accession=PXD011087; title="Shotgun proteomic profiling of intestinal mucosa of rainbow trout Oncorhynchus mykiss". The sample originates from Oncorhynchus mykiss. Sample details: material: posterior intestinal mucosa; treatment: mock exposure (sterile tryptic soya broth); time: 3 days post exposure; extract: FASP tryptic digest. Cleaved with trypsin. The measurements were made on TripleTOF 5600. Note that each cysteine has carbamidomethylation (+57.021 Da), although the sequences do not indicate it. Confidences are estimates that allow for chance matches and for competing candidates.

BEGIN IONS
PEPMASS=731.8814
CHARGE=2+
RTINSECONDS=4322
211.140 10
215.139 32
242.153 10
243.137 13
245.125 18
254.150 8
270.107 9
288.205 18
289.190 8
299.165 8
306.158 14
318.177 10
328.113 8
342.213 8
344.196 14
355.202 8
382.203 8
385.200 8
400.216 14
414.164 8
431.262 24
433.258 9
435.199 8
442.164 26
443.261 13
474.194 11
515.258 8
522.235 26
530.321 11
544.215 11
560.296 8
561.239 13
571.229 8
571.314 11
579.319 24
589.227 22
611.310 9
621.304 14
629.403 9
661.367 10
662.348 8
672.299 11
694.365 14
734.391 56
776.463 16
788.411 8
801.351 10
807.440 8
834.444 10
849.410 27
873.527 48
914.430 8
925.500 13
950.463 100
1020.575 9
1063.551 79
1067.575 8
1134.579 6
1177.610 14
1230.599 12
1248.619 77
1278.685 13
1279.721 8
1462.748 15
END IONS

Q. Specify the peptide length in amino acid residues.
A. The peptide has 13 residues.

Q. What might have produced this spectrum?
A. TLGQITDLVSEMR
How sure: 99%

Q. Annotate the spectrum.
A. 215.14 is b2, 254.15 is b3-H2O, 306.16 is y2, 382.20 is b4-H2O, 400.22 is b4, 435.20 is y3, 522.24 is y4, 621.30 is y5, 734.39 is y6, 849.41 is y7, 950.46 is y8, 1063.55 is y9, 1230.60 is y11-H2O, 1248.62 is y11

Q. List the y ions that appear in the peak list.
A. y2, y3, y4, y5, y6, y7, y8, y9 and y11.

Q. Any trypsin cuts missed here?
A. No site was missed.